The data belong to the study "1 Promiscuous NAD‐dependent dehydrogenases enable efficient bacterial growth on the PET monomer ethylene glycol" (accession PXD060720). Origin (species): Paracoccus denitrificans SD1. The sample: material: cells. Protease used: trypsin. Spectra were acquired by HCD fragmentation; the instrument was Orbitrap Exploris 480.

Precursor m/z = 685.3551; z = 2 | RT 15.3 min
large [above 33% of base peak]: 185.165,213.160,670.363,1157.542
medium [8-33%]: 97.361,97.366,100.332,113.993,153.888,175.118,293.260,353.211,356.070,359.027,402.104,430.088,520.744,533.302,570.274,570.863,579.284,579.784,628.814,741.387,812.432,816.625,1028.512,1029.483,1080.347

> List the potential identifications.
- IVESEAAHGTVTR, probability 99%

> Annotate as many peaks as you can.
y1 175.118; a2 185.165; b2 213.160; y5 533.302; y11-H2O++ 570.274; y11++ 579.284; y11++ isotope 579.784; y12++ 628.814; y6 670.363; y7 741.387; y8 812.432; y10 1028.512; y11 1157.542